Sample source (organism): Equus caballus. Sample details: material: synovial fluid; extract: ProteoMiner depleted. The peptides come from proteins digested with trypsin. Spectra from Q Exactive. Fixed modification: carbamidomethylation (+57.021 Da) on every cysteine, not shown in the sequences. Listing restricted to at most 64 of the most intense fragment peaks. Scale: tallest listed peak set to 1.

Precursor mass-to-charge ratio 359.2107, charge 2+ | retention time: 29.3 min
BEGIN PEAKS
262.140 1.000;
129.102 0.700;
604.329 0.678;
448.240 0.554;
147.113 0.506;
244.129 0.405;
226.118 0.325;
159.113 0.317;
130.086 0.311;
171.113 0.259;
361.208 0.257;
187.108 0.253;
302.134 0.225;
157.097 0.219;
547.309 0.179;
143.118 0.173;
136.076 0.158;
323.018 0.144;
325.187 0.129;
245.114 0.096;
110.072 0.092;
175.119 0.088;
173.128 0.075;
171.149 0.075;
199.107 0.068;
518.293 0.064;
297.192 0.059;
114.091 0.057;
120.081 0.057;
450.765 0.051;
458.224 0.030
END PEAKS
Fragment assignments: y(1) = 147.113, y(2) = 262.140, y(3) = 361.208, y(4) = 448.240, y(5) = 547.309, y(6) = 604.329, b(2) = 171.113, y(1)-H2O = 129.102, y(1)-NH3 = 130.086, y(2)-H2O = 244.129, y(2)-NH3 = 245.114, a(2) = 143.118, int GV = 157.097, int VS-CO = 159.113, int VS = 187.108, int SVD = 302.134
Possible peptides:
#1 LGVSVDK, 0.99
Calculated mass: 716.4069 Da; Intensity explained: 81%; Bond coverage: 6 of 6; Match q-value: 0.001; Source protein: Complement component C8 beta chain (C8B, A0A3Q2LBD1); Position in protein: 396-402; Order not fixed by the main ion series: none